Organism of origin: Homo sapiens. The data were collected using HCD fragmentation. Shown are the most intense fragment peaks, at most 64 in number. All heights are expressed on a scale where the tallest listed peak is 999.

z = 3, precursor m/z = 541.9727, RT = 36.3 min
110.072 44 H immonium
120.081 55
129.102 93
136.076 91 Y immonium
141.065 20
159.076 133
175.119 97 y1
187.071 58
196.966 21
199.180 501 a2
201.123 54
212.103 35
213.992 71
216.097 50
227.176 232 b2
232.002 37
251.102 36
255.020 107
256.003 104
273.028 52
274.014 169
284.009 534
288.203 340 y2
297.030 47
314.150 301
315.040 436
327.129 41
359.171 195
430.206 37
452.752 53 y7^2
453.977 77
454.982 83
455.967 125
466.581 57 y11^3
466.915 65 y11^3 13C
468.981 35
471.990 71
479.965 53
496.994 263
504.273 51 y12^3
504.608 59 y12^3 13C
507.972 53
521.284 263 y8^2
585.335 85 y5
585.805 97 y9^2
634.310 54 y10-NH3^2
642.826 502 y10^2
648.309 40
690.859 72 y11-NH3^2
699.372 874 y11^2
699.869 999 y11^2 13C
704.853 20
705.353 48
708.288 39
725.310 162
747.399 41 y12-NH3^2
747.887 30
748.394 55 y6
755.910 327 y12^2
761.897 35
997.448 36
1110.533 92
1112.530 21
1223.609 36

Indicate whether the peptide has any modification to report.
No.

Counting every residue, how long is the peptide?
Residue count: 13.

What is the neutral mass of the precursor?
Taking the proton mass 1.00728 off the m/z and then multiplying by 3 gives 1622.896 Da.

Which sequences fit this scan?
LLINEHRYPAEIR
Probability: 99%